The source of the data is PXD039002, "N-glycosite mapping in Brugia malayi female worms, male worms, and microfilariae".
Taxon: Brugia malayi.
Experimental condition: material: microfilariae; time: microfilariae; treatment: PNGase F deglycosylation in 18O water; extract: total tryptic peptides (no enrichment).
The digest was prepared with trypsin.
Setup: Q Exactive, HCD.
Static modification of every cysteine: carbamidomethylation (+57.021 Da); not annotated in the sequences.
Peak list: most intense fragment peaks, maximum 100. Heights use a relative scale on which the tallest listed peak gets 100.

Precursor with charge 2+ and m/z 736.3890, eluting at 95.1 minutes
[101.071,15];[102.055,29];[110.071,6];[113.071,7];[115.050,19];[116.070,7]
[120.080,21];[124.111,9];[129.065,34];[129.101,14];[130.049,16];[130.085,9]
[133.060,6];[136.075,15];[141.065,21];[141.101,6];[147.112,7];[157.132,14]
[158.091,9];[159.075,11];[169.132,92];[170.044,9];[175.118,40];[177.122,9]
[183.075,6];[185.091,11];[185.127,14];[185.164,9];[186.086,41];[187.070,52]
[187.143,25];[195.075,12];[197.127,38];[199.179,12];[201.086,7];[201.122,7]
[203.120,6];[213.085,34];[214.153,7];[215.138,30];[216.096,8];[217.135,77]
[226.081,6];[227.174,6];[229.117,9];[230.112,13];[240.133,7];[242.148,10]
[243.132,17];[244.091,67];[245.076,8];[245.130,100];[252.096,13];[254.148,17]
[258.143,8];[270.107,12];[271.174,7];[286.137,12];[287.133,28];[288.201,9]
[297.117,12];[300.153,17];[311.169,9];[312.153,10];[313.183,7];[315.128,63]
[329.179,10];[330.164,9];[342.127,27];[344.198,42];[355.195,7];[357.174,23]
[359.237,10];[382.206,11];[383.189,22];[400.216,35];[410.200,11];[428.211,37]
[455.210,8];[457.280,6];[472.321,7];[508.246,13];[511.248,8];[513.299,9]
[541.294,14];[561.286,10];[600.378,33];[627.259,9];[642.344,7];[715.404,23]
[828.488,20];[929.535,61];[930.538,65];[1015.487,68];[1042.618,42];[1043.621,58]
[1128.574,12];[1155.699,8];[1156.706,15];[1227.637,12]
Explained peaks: [(147.112, "y_1 +K"), (561.286, "y_5"), (1015.487, "y_9"), (508.246, "y_9++"), (1128.574, "y_10 +L"), (1227.637, "y_11 +V"), (245.130, "b_2 +LM"), (344.198, "b_3 +V"), (457.280, "b_4 +L"), (129.101, "y_1-H2O"), (130.085, "y_1-NH3"), (258.143, "y_2-H2O"), (217.135, "a_2"), (102.055, "E immonium")]
Top hit: LMVLPDEIGDLEK
Match confidence: probable
Calculated mass: 1470.7640 Da; Matched intensity: 20%; Cleavages seen: 5 of 12; Order taken from the database: L1-M2, P5-I8, G9-E12